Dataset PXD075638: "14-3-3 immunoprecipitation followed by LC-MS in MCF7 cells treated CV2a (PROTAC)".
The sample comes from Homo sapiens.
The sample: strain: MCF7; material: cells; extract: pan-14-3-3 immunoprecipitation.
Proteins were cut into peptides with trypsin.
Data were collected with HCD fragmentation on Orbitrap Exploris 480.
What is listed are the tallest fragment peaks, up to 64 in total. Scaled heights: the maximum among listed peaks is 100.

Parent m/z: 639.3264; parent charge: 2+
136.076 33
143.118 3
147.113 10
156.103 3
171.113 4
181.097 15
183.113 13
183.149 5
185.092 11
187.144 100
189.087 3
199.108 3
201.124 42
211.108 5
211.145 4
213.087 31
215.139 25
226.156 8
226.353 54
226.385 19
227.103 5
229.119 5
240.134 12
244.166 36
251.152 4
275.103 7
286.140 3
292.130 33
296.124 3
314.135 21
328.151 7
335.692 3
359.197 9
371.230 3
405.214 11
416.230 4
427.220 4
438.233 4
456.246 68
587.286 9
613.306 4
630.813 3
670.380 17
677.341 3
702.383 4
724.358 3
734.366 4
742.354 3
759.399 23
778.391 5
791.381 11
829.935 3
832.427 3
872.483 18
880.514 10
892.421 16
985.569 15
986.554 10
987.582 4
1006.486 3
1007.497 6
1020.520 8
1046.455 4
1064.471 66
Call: EKLEAYQHLF
How sure: 40%
Other contenders: other (60%)
Explained peaks:
  136.076 Imm-Y
  240.134 b_2-18
  1020.520 y_8
  778.391 y_6
  416.230 y_3
  371.230 b_3
  630.813 parent-17(2+)